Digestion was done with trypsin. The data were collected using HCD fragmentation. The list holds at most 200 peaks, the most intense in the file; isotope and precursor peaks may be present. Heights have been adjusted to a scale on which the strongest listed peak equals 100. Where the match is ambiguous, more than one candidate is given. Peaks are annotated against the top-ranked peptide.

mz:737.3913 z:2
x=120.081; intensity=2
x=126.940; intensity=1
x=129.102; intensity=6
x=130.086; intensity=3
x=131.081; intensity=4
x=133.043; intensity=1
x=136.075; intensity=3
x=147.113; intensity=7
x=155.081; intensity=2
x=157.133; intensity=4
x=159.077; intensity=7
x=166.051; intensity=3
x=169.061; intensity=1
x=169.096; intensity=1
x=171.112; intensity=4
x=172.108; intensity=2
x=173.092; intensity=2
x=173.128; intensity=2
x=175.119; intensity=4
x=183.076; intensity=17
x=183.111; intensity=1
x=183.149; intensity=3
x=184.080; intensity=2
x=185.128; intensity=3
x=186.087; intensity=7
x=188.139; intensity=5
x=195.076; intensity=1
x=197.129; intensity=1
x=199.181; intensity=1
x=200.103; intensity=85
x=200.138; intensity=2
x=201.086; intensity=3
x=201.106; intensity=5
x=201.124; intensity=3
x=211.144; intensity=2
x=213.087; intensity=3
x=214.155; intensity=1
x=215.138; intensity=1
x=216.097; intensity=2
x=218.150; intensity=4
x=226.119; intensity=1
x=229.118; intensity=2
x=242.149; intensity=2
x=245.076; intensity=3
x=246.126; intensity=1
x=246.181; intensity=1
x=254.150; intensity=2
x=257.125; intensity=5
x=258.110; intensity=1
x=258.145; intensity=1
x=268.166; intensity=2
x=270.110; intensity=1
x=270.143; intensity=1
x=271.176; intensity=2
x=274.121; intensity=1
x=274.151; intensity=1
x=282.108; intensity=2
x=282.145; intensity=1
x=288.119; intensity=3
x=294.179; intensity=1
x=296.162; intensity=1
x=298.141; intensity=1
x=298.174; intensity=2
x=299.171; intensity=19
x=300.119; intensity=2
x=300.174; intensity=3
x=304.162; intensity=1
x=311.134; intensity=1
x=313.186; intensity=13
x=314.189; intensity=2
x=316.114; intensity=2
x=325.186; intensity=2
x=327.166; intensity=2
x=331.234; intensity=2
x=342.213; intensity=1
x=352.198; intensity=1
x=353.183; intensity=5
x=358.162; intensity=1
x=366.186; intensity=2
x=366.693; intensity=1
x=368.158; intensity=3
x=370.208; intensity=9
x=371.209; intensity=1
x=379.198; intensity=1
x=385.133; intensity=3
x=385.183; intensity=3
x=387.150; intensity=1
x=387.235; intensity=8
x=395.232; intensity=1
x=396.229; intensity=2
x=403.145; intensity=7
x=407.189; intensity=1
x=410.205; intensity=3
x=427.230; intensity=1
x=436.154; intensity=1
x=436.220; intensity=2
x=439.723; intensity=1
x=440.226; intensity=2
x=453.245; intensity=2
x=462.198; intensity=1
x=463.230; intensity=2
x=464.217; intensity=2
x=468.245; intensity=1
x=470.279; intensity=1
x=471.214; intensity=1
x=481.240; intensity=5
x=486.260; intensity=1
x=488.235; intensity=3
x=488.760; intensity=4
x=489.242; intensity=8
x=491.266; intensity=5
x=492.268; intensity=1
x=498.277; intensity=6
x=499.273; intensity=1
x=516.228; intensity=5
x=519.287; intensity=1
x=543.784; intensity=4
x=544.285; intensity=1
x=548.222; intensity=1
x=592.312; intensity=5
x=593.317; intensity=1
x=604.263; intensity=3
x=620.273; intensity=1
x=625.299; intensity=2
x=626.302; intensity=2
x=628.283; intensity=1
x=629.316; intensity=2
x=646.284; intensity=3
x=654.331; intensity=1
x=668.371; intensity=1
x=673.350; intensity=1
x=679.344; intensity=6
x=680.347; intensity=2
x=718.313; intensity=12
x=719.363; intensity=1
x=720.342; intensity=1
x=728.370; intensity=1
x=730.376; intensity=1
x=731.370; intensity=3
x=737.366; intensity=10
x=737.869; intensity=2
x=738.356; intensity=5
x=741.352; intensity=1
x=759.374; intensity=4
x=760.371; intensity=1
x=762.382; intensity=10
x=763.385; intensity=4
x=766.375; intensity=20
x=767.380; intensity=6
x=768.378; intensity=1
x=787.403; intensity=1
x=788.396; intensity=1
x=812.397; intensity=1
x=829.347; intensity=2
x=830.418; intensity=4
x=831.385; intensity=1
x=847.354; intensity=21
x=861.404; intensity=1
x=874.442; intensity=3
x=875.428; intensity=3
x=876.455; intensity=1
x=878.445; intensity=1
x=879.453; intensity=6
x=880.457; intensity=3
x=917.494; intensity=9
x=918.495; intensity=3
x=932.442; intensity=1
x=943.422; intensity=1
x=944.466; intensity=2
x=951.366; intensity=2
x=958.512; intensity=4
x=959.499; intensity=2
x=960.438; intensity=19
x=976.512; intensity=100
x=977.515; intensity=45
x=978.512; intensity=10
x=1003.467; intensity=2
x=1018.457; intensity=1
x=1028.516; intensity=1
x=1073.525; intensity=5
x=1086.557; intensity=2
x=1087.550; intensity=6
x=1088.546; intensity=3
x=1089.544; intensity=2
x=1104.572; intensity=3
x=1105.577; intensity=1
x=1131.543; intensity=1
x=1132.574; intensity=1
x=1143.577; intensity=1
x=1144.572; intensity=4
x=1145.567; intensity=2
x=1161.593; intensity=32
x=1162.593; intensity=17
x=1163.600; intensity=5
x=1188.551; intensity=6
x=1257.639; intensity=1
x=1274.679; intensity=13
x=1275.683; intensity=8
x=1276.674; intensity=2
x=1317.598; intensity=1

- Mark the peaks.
  147.11 [y1 +K], 218.15 [y2 +A], 331.23 [y3 +I], 491.27 [y4 +C(cam)], 592.31 [y5 +T], 679.34 [y6 +S], 766.38 [y7 +S], 879.45 [y8 +I], 976.51 [y9 +P], 488.76 [y9(2+)], 1104.57 [y10 +Q], 1161.59 [y11 +G], 1274.68 [y12 +I], 200.10 [b2 +AQ], 313.19 [b3 +I], 370.21 [b4 +G], 129.10 [y1-H2O], 130.09 [y1-NH3], 200.14 [y2-H2O], 201.12 [y2-NH3], 1086.56 [y10-H2O], 1087.55 [y10-NH3], 543.78 [y10-H2O(2+)], 1143.58 [y11-H2O], 1144.57 [y11-NH3], 1257.64 [y12-NH3], 183.08 [b2-NH3], 296.16 [b3-NH3], 352.20 [b4-H2O], 353.18 [b4-NH3], 481.24 [b5-NH3], 172.11 [a2], 342.21 [a4], 157.13 [int(IA-CO)], 171.11 [int(IG)], 183.15 [int(PI-CO)], 185.13 [int(IA)], 186.09 [int(GQ)], 211.14 [int(PI)], 214.16 [int(QI-CO)], 226.12 [int(QP)], 242.15 [int(QI)], 246.13 [int(C(cam)I-CO)], 274.12 [int(C(cam)I)], 298.17 [int(PIS)], 299.17 [int(QIG)], 427.23 [int(QIGQ)], 462.20 [int(STC(cam)I)], 646.28 [int(PISSTC(cam))], 133.04 [Imm-C(cam)], 184.08 [b2-NH3 iso1], 201.11 [b2 iso1], 300.17 [int(QIG) iso1], 314.19 [b3 iso1], 371.21 [b4 iso1], 492.27 [y4 iso1], 544.29 [y10-H2O(2+) iso1], 593.32 [y5 iso1], 680.35 [y6 iso1], 767.38 [y7 iso1], 768.38 [y7 iso2], 880.46 [y8 iso1], 977.52 [y9 iso1], 978.51 [y9 iso2], 1088.55 [y10-NH3 iso1], 1089.54 [y10-NH3 iso2], 1105.58 [y10 iso1], 1145.57 [y11-NH3 iso1], 1162.59 [y11 iso1], 1163.60 [y11 iso2], 1275.68 [y12 iso1]

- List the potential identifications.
  AQIGQPISSTC(cam)IAK (almost certain)